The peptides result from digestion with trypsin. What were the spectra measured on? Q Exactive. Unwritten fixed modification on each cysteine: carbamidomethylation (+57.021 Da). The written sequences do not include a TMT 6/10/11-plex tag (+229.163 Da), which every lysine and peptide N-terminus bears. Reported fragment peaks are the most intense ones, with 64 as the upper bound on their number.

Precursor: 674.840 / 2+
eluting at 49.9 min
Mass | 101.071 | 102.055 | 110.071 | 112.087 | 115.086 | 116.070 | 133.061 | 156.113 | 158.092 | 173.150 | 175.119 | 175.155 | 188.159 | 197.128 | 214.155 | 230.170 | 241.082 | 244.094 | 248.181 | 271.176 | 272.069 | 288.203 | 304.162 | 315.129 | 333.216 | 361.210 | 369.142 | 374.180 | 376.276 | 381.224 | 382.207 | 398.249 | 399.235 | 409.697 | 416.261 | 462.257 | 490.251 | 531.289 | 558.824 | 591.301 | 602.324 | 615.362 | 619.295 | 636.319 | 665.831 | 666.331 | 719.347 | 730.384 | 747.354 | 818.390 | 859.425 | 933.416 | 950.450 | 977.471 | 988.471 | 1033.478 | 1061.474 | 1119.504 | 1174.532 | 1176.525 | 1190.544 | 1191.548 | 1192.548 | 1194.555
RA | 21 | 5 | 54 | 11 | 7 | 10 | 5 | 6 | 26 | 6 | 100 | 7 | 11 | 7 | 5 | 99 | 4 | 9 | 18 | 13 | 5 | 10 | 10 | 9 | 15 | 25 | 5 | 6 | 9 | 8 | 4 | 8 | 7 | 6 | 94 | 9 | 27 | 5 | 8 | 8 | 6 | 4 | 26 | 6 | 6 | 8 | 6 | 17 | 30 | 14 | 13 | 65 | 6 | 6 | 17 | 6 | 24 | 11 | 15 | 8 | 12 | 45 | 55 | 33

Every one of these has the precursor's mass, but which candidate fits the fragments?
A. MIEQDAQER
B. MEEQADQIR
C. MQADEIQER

B. Matched b and y ions stand at 4 for A, 15 for B and 4 for C.

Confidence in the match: near certain, 99%
Peaks accounted for: 175.119 y1, 230.170 intact tag, 416.261 y3, 933.416 b6, 747.354 b4, 490.251 b2, 158.092 y1-NH3, 619.295 b3, 361.210 b1, 1061.474 b7, 101.071 immonium Q, 988.471 y8, 730.384 y6, 333.216 a1, 818.390 b5, 859.425 y7, 271.176 y2-NH3, 112.087 immonium R-NH3, 288.203 y2, 315.129 QAD internal, 462.257 a2, 244.094 DQ internal, 398.249 y3-H2O, 591.301 a3, 666.331 parent-NH3^2, 399.235 y3-NH3, 602.324 y5, 665.831 parent-H2O^2, 1033.478 a7, 102.055 immonium E, 531.289 y4